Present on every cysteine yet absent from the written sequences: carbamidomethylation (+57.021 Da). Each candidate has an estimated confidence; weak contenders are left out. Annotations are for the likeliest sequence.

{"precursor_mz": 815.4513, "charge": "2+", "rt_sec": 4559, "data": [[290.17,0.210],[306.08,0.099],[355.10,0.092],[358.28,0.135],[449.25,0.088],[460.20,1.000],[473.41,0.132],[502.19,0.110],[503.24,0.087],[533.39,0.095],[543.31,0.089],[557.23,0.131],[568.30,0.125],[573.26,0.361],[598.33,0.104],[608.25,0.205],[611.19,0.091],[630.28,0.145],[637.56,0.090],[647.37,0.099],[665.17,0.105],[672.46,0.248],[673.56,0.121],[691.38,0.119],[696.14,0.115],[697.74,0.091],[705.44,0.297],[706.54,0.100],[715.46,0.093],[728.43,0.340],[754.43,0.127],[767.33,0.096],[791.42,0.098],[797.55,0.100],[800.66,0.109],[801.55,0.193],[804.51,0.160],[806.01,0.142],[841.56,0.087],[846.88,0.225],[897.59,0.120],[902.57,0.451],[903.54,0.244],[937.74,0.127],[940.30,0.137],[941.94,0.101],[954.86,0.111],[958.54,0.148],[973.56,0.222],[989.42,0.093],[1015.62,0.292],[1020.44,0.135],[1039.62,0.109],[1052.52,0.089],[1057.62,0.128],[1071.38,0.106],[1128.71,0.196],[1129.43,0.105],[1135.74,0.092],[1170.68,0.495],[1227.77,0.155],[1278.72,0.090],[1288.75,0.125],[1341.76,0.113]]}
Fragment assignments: 290.17 y2, 460.20 y4, 573.26 y5, 672.46 y6, 801.55 y7, 902.57 y8, 1015.62 y9, 1128.71 y10, 1288.75 y11, 502.19 b4, 728.43 b6, 958.54 b8, 1057.62 b9, 1170.68 b10, 1227.77 b11, 1039.62 b9-H2O, 673.56 y6 13C, 903.54 y8 13C
Candidate: LVECLLTEVIGLDR, 99%
Molecular formula: C71H124N18O23S; Calculated mass: 1628.8807 Da; Error: +4.5 ppm; Bonds covered: 10 of 13; Protein match: Repressor (H641_09044, U1GAB4); Residues: 81-94; Neutral mass: 1628.888 Da; Order not shown by the fragments: L1-E3, D13-R14

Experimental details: Biological source: Cutibacterium granulosum DSM 20700. Digestion: trypsin. Run on Orbitrap Fusion Lumos, fragmented with CID. Fragments were measured at unit resolution, so match them within 0.5 m/z.